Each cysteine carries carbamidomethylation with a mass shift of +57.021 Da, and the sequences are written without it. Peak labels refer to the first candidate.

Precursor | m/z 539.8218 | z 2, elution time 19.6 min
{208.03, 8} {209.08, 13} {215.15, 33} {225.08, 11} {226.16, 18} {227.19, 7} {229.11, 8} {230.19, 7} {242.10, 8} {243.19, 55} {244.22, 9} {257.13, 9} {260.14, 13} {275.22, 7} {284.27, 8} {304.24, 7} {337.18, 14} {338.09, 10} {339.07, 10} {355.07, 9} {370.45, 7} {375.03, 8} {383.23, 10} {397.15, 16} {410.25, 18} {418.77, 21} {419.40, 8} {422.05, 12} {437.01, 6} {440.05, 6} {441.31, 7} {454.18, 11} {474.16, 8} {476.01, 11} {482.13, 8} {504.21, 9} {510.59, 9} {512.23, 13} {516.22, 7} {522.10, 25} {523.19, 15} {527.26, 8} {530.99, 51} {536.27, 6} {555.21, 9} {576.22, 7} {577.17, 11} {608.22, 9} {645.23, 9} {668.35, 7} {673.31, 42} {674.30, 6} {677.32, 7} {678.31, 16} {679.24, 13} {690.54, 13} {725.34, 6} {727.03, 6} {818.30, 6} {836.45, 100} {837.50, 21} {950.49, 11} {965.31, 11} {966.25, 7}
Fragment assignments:
- 215.15: a2
- 225.08: b2-H2O
- 226.16: b2-NH3
- 242.10: y2-H2O
- 243.19: b2
- 260.14: y2
- 383.23: a4
- 397.15: y3
- 418.77: y8(2+)
- 476.01: y9(2+)
- 530.99: parent-H2O(2+)
- 555.21: y5
- 668.35: y6
- 836.45: y8
- 837.50: y8 M+1
- 950.49: y9
Likeliest peptide: KNPAISAHLK
ID confidence: confident
Calculated mass: 1077.6295 Da | Error: -0.4 ppm | Intensity explained: 45% | Backbone bonds with an ion: 6 of 9 | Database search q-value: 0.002 | Taxon: Bacillus subtilis | Order taken from the database: P3-A4, S6-A7, L9-K10

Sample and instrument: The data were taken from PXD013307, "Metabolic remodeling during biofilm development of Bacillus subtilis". Organism(s): Bacillus subtilis subsp. subtilis NCIB 3610 = ATCC 6051 = DSM 10. Conditions of this sample: strain: NCIB 3610; material: pellicle biofilm cells; time: 32 h. Enzyme: trypsin. Peptide fragmentation: HCD. Fragment tolerance: 0.5 m/z.